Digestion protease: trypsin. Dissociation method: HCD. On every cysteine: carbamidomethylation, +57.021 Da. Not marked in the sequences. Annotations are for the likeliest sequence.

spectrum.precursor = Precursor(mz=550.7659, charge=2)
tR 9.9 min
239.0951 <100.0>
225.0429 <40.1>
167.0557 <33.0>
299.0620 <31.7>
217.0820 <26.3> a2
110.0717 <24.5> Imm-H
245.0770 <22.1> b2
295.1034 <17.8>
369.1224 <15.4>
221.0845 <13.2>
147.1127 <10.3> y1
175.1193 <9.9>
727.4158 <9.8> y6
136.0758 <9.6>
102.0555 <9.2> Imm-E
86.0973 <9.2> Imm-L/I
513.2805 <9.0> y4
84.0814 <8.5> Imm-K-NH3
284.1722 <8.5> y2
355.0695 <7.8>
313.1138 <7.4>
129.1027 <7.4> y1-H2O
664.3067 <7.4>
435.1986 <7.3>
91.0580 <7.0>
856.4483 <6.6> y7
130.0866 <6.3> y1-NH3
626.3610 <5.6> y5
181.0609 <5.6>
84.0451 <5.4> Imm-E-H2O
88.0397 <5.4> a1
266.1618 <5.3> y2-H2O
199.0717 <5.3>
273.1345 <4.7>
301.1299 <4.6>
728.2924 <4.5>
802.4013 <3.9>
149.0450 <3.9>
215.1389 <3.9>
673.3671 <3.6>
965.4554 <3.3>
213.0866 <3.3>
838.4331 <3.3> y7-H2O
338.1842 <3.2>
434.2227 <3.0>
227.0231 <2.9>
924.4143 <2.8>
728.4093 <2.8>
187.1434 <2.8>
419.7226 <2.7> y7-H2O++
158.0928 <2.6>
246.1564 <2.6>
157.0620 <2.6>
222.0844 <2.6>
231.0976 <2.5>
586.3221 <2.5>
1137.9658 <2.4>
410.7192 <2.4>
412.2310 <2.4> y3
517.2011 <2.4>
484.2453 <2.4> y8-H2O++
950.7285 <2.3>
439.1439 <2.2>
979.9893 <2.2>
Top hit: DEETLTQHK
Probability: 99%
Modified residues: none; Molecular formula: C45H73N13O19; Calculated mass: 1099.5146 Da; Share of listed intensity explained: 32%; Bonds covered: 7 of 8; Order not shown by the fragments: D1-E2